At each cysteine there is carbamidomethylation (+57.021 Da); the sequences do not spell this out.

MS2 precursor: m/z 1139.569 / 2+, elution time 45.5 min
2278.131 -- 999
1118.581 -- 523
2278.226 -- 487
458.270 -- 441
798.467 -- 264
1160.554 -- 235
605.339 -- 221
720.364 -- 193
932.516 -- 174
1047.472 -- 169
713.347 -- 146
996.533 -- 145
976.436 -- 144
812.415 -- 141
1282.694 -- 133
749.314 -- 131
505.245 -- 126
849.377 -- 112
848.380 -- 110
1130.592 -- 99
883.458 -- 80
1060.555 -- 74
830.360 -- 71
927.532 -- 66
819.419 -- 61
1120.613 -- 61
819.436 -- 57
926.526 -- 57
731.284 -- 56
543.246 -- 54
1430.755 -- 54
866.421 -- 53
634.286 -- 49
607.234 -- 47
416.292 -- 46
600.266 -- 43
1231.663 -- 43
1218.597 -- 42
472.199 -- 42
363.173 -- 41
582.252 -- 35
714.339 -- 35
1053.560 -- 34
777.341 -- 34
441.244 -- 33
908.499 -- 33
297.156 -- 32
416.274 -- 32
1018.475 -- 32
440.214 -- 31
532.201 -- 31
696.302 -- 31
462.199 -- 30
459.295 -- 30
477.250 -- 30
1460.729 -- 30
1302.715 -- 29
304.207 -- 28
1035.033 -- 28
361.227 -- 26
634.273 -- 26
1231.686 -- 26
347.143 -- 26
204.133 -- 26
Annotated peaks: y4 458.270, y5 605.339, y6 720.364, y7 819.436, y8 932.516, y10 1118.581, y11 1231.663, y12 1302.715, y13 1430.755, b5 505.245, b6 634.286, b7 749.314, b8 848.380, b9 976.436, b10 1047.472, b11 1160.554, y4-NH3 441.244, b8-H2O 830.360, prec 2278.131, b8 iso1 849.377
Putative peptide: AAAQYEDVQAIGELVDFPSVR
P(correct): 0.99
Mods: none
Monoisotopic mass: 2277.1277 Da
Share of listed intensity explained: 57%
Cleavages seen: 12 of 20
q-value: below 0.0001
Observed mass: 2277.123 Da
Looks chimeric with: NLDEAGIVAIGAEVQPGDILVGK (2+), giving y2 204.133, b4 472.199, b7 713.347, y8 798.467, b8 812.415, y9 926.526, b10 996.533, b11 1053.560, y13 1282.694

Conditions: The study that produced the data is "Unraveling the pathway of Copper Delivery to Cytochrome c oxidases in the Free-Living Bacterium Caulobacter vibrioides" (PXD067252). The analysed material came from Caulobacter vibrioides NA1000. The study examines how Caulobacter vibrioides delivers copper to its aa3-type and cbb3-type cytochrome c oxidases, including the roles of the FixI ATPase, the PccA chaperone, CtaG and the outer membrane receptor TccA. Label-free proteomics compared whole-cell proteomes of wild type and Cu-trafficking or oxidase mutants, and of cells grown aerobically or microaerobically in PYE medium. Sample details: strain: NA1000; material: whole cells. Enzyme: trypsin. The instrument in this experiment was timsTOF Pro.